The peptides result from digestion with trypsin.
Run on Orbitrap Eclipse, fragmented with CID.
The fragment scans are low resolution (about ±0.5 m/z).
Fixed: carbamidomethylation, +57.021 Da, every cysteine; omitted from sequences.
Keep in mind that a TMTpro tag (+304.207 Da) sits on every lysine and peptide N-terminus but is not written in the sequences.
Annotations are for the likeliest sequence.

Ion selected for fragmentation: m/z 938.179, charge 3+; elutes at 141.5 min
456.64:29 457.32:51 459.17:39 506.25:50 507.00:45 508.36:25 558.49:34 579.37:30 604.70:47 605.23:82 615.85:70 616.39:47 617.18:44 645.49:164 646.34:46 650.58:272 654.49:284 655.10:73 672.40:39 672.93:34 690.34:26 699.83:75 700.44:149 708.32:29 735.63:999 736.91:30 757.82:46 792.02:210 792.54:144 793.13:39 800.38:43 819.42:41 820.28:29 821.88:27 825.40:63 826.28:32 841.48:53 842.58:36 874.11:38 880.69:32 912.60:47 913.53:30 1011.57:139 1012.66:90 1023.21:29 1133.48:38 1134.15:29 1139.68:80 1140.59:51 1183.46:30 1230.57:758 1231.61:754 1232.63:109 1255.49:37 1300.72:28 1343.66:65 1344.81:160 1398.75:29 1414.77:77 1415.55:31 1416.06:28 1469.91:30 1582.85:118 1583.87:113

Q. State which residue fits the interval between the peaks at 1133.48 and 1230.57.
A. For a gap of 97.09, the match is proline (P), with residue mass 97.05.

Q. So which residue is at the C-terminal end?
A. Arginine [R].

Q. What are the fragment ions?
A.
- y5, 690.34
- y6, 819.42
- y8, 1133.48
- y9, 1230.57
- y9(2+), 615.85
- y10, 1343.66
- y11, 1414.77
- b4, 645.49
- b6, 841.48
- b7, 912.60
- b8, 1011.57
- b9, 1139.68
- b10(2+), 650.58
- b11, 1398.75
- b12, 1469.91
- b12(2+), 735.63
- b13, 1582.85
- b13(2+), 792.02
- b2-18, 457.32
- b4+i, 646.34
- b6+i, 842.58
- b7+i, 913.53
- b8+i, 1012.66
- b9+i, 1140.59
- b13+i, 1583.87

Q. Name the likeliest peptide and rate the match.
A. GIGLPVAVQCVALPWQEELCLR (99%)

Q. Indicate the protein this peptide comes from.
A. Fatty-acid amide hydrolase 1 (Faah, O08914), residues 542 to 563.

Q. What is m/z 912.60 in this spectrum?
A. That peak, m/z 912.60, is b7: the first 7 residues (GIGLPVA), charge 1+.